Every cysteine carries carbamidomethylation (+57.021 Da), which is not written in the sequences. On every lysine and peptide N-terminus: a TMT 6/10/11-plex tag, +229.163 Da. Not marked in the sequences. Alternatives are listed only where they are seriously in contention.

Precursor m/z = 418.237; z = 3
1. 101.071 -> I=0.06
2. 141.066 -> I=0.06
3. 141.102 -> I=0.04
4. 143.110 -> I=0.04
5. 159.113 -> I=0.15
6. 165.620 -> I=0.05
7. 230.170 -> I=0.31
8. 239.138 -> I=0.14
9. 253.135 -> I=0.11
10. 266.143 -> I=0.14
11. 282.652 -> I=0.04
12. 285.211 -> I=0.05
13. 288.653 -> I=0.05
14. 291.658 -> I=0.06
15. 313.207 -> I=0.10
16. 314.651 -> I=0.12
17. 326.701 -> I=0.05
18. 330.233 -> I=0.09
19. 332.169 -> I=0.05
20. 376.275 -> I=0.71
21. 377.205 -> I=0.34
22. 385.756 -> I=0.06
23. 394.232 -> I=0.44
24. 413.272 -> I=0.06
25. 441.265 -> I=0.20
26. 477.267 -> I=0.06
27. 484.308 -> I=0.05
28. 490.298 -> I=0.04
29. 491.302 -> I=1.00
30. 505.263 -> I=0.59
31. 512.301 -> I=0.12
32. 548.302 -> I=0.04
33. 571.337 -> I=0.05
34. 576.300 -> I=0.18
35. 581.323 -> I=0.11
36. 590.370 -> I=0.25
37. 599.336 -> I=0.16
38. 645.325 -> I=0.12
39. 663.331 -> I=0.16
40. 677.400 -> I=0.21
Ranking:
1) M[Oxidation]QASVDK, probability 99%
Modified residues: oxidation on M1; Molecular formula: C47[13C]8H95N11[15N]2O17S; Monoisotopic mass: 1251.6899 Da; Protein: Nucleophosmin (NPM1, P16039); Residues: 251-257; Observed mass: 1251.689 Da; Order not fixed by the main ion series: none
Peak identities:
* 376.275 = y(1)
* 491.302 = y(2)
* 590.370 = y(3)
* 677.400 = y(4)
* 377.205 = b(1)
* 505.263 = b(2)
* 576.300 = b(3)
* 663.331 = b(4)
* 441.265 = b(2)-CH4SO
* 512.301 = b(3)-CH4SO
* 599.336 = b(4)-CH4SO
* 645.325 = b(4)-H2O
* 477.267 = a(2)
* 548.302 = a(3)
* 101.071 = immonium Q
* 230.170 = tag ion

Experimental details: Sample: Gallus gallus. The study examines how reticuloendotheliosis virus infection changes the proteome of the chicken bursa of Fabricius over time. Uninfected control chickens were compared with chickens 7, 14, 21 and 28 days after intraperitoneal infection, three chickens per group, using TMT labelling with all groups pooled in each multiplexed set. Sample conditions: strain: specific-pathogen-free chicken; material: bursa of Fabricius; fraction: 8. Digestion was done with trypsin. Run on Q Exactive Plus, fragmented with HCD.